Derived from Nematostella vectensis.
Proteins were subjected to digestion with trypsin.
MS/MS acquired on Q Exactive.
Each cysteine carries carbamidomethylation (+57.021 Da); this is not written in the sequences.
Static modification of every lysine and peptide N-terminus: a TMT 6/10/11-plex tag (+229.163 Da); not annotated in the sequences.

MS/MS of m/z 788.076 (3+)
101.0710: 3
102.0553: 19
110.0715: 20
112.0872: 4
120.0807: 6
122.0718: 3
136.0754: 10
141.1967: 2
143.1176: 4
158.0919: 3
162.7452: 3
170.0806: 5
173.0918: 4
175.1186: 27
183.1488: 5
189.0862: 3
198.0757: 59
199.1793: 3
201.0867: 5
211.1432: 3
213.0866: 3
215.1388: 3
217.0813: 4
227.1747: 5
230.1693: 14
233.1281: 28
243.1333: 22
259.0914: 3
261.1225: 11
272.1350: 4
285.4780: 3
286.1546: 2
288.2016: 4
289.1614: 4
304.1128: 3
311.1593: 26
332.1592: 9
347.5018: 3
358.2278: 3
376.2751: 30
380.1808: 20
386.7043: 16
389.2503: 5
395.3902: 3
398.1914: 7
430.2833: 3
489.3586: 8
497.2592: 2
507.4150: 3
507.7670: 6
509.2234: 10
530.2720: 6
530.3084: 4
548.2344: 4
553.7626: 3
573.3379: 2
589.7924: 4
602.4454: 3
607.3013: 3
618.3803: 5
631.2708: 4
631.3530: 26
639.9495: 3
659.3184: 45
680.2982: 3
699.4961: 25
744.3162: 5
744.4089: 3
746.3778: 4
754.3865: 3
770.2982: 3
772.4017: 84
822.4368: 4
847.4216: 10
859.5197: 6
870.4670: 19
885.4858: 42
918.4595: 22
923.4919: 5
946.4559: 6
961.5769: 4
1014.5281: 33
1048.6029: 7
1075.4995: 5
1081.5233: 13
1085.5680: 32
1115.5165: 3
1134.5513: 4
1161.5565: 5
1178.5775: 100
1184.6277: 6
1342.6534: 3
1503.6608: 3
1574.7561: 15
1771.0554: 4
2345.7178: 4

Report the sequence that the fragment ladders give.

The precursor's neutral mass is 2361.206 Da, given m/z 788.076 and charge 3+.

The y series goes from the C-terminus, and its starting value is water plus a proton (19.018):
y1 175.1186: +156.1008 = R
y2 289.1614: +114.0428 = N
y4 530.3084: +241.1470 = possibly L/I + Q (order not shown)
y5 631.3530: +101.0446 = T
y6 746.3778: +115.0248 = D
y7 847.4216: +101.0438 = T
y8 918.4595: +71.0379 = A
y9 1081.5233: +163.0638 = Y
y10 1178.5775: +97.0542 = P
From: last y ion; to: whole peptide (MH+); difference: 1183.64 = residues not identified by this step

b series from the N-terminal end, starting value H+ (1.007):
b? 530.2720: +529.2647 = residues not identified by this step
b? 659.3184: +129.0464 = E
b? 772.4017: +113.0833 = L/I
b? 885.4858: +113.0841 = L/I
b? 1014.5281: +129.0423 = E
b? 1085.5680: +71.0399 = A
b? 1184.6277: +99.0597 = V

Putting the steps together: [gap 529.2647]ELLEAVPYATDT[gap 241.1470]NR. This is not a full sequence. Mass does not tell L from I, so L stands for either.

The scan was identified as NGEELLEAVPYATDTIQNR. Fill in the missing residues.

(tmt)-NGE accounts for the 529.2647 gap (calc. 529.270).
IQ accounts for the 241.1470 gap (calc. 241.143).
Calculated mass 2361.202 Da; observed 2361.206 Da.

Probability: 0.99
Annotated peaks:
175.1186: y(1)
289.1614: y(2)
530.3084: y(4)
631.3530: y(5)
746.3778: y(6)
847.4216: y(7)
918.4595: y(8)
1081.5233: y(9)
1178.5775: y(10)
589.7924: y(10)++
530.2720: b(3)
659.3184: b(4)
772.4017: b(5)
885.4858: b(6)
1014.5281: b(7)
1085.5680: b(8)
1184.6277: b(9)
158.0919: y(1)-NH3
272.1350: y(2)-NH3
1161.5565: y(10)-NH3
754.3865: b(5)-H2O
744.4089: a(5)
173.0918: internal AT
189.0862: internal TD-CO
199.1793: internal LL-CO
201.0867: internal EA
215.1388: internal TI
217.0813: internal TD
227.1747: internal LL
233.1281: internal PY-CO
243.1333: internal EL
259.0914: internal EE
261.1225: internal PY
332.1592: internal PYA
548.2344: internal PYATD
101.0710: imm. Q
102.0553: imm. E
112.0872: imm. R-NH3
136.0754: imm. Y
230.1693: cleaved tag